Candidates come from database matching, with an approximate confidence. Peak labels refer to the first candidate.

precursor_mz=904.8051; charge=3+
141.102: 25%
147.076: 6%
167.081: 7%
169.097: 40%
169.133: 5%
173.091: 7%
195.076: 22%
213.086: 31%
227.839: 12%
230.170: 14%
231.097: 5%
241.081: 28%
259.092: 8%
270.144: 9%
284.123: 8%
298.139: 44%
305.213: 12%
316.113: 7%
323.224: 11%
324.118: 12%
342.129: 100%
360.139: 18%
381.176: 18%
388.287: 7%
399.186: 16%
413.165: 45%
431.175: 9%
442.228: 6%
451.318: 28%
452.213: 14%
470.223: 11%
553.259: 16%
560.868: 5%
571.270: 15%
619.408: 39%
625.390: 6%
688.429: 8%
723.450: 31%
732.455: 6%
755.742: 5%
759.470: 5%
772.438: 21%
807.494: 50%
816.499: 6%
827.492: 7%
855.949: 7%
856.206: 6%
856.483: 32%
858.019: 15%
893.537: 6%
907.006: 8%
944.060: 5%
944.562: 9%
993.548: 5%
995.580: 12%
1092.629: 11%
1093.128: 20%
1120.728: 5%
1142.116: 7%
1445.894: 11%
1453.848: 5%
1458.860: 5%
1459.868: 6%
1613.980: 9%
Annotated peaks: b3-H2O = 342.129; y10-H3PO4 2+ = 807.494; b4-H2O = 413.165; PAE internal = 298.139; AP internal = 169.097; y3 = 619.408; y10 2+ = 856.483; y8-H3PO4 2+ = 723.450; b2-H2O = 241.081; y1 = 451.318; AP-CO internal = 141.102; y8 2+ = 772.438; y16-H3PO4 2+ isotope = 1093.128; b3 = 360.139; ETAP internal = 399.186; y11-H3PO4 2+ = 858.019; PAETAT internal = 571.270; intact tag = 305.213; y16-H3PO4 2+ = 1092.629; PAETA internal = 470.223; y8-H3PO4 = 1445.894; b4 = 431.175; TAP internal = 270.144; y13-H3PO4 2+ isotope = 944.562; y10-H3PO4 = 1613.980; y11 2+ = 907.006; b2 = 259.092; y4-H3PO4 = 688.429; TA internal = 173.091; y12-H3PO4 2+ = 893.537; y6-H3PO4 2+ = 625.390; y5-H3PO4 2+ = 560.868; y13-H3PO4 2+ = 944.060; a2 = 231.097; y5-H3PO4 = 1120.728
Rank 1: [Acetyl]-SETAPAETATPAPVEK[TMTpro]S[Phospho]PAK[TMTpro]
Estimated confidence: 99%
Lower-ranked matches: nothing close
Molecular formula: C103[13C]14H193N24[15N]4O42P
Calculated monoisotopic mass: 2711.3916 Da
Mass error: +0.7 ppm
Matched intensity: 72%
Bonds covered: 8 of 19
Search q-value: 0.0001
Protein match: Histone H1.5 (H1-5, P16401)
Measured neutral mass: 2711.393 Da
Order not fixed by the main ion series: S1-E2, P5-A9, P11-A12, P13-S17, P18-A19

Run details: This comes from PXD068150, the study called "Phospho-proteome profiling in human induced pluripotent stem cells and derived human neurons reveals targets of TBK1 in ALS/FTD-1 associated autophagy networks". The sample material stems from Homo sapiens. Experimental condition: method: TMTpro 18-plex, Orbitrap HCD MS2. The proteins had been digested by trypsin. The fragmentation method was HCD.